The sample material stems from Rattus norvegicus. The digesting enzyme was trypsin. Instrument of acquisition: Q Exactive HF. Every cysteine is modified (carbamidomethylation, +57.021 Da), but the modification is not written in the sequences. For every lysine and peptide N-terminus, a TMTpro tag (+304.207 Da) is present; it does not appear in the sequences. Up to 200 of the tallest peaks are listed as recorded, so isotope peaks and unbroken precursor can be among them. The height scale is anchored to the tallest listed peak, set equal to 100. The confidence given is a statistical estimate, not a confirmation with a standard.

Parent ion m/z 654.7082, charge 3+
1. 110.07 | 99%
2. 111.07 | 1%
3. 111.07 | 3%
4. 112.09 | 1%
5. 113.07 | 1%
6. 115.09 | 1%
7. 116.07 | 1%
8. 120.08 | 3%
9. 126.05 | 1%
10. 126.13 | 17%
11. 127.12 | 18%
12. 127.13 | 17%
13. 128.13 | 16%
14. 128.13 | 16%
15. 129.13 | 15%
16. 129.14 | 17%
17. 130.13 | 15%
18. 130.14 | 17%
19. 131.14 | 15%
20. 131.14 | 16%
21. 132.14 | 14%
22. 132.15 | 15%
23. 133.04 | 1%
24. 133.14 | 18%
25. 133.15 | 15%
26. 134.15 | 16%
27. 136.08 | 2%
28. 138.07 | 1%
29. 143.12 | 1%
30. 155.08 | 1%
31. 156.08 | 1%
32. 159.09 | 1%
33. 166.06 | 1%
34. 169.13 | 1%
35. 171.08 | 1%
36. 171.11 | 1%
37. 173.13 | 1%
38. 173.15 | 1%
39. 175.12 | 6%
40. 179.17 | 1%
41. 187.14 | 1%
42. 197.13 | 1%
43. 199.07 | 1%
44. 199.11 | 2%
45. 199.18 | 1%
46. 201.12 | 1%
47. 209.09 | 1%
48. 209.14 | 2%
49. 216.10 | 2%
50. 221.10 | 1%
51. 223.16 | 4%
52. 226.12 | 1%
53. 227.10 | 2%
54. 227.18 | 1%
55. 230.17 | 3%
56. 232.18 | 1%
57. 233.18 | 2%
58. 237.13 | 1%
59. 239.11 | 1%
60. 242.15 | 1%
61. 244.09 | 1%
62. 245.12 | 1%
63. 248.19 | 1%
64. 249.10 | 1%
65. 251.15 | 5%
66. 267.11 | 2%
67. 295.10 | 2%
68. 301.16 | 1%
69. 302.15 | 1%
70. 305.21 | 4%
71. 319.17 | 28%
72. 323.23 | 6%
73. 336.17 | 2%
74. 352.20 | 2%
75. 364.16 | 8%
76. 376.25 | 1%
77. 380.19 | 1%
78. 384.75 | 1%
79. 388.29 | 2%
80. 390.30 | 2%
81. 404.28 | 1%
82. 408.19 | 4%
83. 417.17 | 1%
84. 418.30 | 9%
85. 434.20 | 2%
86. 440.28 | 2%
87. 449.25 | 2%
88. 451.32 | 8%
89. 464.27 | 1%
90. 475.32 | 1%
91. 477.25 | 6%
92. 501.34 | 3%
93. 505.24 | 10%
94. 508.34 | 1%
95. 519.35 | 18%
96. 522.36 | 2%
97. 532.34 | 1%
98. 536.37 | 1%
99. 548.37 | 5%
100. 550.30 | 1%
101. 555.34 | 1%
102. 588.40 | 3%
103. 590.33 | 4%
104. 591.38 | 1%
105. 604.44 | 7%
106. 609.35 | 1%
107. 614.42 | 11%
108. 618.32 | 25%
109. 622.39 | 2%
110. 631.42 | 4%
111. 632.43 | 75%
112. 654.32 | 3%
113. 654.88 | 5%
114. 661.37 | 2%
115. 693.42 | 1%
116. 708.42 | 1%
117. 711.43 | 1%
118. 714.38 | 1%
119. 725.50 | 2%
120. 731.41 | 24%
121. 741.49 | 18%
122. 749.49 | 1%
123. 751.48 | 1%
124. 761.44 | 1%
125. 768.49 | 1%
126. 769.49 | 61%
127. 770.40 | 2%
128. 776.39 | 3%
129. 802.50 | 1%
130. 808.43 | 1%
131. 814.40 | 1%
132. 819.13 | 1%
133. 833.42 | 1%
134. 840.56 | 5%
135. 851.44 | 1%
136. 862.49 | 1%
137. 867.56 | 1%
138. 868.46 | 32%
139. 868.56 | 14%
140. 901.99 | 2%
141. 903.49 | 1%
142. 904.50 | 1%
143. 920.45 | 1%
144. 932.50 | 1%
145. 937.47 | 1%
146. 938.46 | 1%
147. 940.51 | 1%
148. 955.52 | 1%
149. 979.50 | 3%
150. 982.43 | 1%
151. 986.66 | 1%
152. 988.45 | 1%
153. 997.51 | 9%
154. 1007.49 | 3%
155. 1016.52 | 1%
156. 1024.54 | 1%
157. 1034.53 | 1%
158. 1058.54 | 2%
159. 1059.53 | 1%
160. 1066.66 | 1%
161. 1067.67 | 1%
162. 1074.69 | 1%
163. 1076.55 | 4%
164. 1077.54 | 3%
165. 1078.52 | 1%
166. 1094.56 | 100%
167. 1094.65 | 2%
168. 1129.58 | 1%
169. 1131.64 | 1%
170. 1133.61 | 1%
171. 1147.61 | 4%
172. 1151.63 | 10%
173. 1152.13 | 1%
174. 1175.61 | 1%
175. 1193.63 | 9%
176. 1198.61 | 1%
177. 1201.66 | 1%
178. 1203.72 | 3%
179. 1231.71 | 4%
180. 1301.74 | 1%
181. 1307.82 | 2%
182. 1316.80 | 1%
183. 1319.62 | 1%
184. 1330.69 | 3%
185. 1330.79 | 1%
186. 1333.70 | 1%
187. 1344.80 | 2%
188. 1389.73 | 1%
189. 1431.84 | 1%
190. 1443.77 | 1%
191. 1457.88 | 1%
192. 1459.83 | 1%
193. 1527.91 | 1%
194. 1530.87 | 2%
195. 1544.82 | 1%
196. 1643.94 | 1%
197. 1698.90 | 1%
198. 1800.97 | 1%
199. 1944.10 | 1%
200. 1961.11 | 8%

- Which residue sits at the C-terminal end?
  R, arginine.

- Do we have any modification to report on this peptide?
  No, there is none to report.

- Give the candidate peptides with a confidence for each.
  ITLHVPEHLIADGSR [0.99]

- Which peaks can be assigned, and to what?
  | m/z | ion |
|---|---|
| 110.07 | Imm-H |
| 111.07 | Imm-H iso1 |
| 112.09 | Imm-R-NH3 |
| 126.13 | reporter ion |
| 127.12 | reporter ion |
| 127.13 | reporter ion |
| 128.13 | reporter ion |
| 128.13 | reporter ion |
| 129.13 | reporter ion |
| 129.14 | reporter ion |
| 130.13 | reporter ion |
| 130.14 | reporter ion |
| 131.14 | reporter ion |
| 131.14 | reporter ion |
| 132.14 | reporter ion |
| 132.15 | reporter ion |
| 133.14 | reporter ion |
| 133.15 | reporter ion |
| 134.15 | reporter ion |
| 169.13 | int(VP-CO) |
| 175.12 | y(1) |
| 197.13 | int(VP) |
| 199.11 | int(PE-CO) |
| 199.18 | int(LI-CO) |
| 209.09 | y(4)-NH3^2+ |
| 209.14 | int(HV-CO) |
| 223.16 | int(LH-CO) |
| 227.10 | int(PE) |
| 227.18 | int(LI) |
| 237.13 | int(HV) |
| 239.11 | int(EH-CO) |
| 244.09 | int(ADG) |
| 245.12 | y(2)-NH3 |
| 249.10 | int(EH-H2O) |
| 251.15 | int(LH) |
| 267.11 | int(EH) |
| 301.16 | y(3)-H2O |
| 302.15 | y(3)-NH3 |
| 305.21 | cleaved tag |
| 319.17 | y(3) |
| 352.20 | int(TLH) |
| 364.16 | int(PEH) |
| 380.19 | int(EHL) |
| 390.30 | a(1) |
| 417.17 | y(4)-NH3 |
| 418.30 | b(1) |
| 434.20 | y(4) |
| 477.25 | int(PEHL) |
| 501.34 | b(2)-H2O |
| 505.24 | y(5) |
| 519.35 | b(2) |
| 590.33 | int(PEHLI) |
| 604.44 | a(3) |
| 614.42 | b(3)-H2O |
| 618.32 | y(6) |
| 632.43 | b(3) |
| 661.37 | int(PEHLIA) |
| 714.38 | y(7)-NH3 |
| 731.41 | y(7) |
| 741.49 | a(4) |
| 751.48 | b(4)-H2O |
| 769.49 | b(4) |
| 840.56 | a(5) |
| 851.44 | y(8)-NH3 |
| 868.46 | y(8) |
| 868.56 | b(5) |
| 979.50 | y(9)-H2O |
| 997.51 | y(9) |
| 1066.66 | a(7) |
| 1076.55 | y(10)-H2O |
| 1077.54 | y(10)-NH3 |
| 1094.56 | y(10) |
| 1094.65 | b(7) |
| 1175.61 | y(11)-H2O |
| 1193.63 | y(11) |
| 1203.72 | a(8) |
| 1231.71 | b(8) |
| 1316.80 | a(9) |
| 1330.69 | y(12) |
| 1344.80 | b(9) |
| 1443.77 | y(13) |
| 1457.88 | b(10) |
| 1544.82 | y(14) |
| 1643.94 | b(12) |

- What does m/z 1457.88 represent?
  m/z 1457.88 is identified as b(10), representing the first 10 residues (ITLHVPEHLI), charge 1+.